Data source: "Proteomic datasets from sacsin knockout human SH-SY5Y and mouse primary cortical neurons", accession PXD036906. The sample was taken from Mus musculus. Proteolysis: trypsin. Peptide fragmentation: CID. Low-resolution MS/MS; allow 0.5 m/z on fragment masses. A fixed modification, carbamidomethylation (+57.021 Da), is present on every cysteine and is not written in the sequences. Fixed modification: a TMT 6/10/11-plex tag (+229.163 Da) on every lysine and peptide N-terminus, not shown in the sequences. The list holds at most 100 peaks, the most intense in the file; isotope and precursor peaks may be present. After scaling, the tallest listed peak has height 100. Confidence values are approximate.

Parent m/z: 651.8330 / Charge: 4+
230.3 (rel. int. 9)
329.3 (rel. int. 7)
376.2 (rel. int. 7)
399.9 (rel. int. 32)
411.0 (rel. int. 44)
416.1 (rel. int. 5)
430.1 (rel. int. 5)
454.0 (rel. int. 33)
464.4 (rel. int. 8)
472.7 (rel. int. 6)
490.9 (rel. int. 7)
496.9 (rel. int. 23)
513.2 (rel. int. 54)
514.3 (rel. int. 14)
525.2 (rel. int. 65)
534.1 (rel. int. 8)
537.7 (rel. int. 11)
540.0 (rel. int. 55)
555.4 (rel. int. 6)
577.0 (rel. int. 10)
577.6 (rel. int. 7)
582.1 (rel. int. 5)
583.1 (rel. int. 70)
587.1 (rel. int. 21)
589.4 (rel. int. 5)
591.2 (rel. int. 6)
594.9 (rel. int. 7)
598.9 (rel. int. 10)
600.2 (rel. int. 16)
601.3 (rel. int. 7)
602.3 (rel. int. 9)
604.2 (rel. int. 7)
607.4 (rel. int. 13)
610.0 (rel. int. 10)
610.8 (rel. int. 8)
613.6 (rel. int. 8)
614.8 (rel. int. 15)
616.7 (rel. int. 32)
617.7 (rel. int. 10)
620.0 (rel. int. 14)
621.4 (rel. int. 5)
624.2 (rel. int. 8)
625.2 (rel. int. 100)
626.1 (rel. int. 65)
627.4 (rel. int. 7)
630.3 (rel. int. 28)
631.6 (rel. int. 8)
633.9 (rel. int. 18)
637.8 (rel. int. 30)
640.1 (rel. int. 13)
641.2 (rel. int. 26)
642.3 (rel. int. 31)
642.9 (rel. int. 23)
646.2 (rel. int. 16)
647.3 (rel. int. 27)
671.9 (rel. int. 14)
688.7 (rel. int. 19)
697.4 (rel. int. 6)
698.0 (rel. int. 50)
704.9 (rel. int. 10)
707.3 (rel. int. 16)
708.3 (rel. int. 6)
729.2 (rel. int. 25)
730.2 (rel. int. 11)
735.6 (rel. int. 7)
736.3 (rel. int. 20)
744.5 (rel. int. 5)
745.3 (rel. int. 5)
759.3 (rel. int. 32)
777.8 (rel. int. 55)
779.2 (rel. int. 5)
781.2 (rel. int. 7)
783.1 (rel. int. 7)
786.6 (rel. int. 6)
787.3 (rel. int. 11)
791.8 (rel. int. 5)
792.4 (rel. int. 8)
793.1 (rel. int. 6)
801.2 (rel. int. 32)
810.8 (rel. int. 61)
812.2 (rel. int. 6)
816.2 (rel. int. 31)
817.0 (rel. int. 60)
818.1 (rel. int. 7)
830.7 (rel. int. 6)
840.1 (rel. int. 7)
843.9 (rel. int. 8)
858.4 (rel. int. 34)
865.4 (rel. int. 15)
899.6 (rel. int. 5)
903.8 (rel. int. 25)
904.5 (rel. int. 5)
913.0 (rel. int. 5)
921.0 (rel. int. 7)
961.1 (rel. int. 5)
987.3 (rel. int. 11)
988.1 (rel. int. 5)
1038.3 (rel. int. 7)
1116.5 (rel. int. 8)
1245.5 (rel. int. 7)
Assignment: VALSEEEEEERFEREPAVAR - 99%
Theoretical neutral mass: 2603.3030 Da
Precursor mass error: -0.0 ppm
Cleavages seen: 14 of 19
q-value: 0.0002
From protein: Islet cell autoantigen 1-like protein (Ica1l, Q3TY65)
Species: Mus musculus
Stretches of unproven order: A2-S4, F12-E13, E15-P16, A17-V18
Identified fragments:
416.1 → y4
642.3 → y6 +EP
537.7 → y9++ +FER
411.0 → y10+++ +R
454.0 → y11+++ +E
496.9 → y12+++ +E
540.0 → y13+++ +E
583.1 → y14+++ +E
759.3 → y19+++
329.3 → b1 +V
600.2 → b4 +ALS
729.2 → b5 +E
858.4 → b6 +E
987.3 → b7 +E
1116.5 → b8 +E
1245.5 → b9 +E
903.8 → b13++
787.3 → b18+++
810.8 → b19+++ +A
624.2 → y6-H2O
399.9 → b2 or y7++
513.2 → y5 or b3
698.0 → y17+++ or b15+++
647.3 → precursor-H2O++++
601.3 → b4 M+1
730.2 → b5 M+1
988.1 → b7 M+1